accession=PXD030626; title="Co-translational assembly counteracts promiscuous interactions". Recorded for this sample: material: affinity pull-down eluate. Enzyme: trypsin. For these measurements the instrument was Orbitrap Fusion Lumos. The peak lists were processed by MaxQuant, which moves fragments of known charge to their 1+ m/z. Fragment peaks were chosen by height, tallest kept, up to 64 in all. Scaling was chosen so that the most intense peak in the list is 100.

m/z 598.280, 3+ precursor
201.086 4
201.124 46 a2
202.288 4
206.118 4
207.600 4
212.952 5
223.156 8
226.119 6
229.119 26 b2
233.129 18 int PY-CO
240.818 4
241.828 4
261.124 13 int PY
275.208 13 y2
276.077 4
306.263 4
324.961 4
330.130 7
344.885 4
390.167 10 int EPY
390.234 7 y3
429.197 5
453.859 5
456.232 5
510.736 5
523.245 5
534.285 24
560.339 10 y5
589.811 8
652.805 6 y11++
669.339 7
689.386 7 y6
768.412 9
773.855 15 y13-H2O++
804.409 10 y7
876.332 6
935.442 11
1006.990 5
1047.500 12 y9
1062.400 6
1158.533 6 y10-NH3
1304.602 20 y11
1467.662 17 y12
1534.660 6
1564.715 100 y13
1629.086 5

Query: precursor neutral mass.
1791.818 Da. Working: subtract the proton mass 1.00728 from the m/z, then multiply by 3.

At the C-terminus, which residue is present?
Lysine (K).

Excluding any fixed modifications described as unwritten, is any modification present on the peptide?
No modification to report.

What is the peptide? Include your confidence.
{"VEPYEQNEDEGLDKK": "99%"}

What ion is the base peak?
The signal at m/z 1564.715 is annotated y13: the last 13 residues (PYEQNEDEGLDKK), charge 1+.

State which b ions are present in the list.
b2.

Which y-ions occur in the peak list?
y2, y3, y5, y6, y7, y9, y11, y12 and y13.

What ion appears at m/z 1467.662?
m/z: 1467.662 | Ion: y12 | Description: the last 12 residues (YEQNEDEGLDKK), charge 1+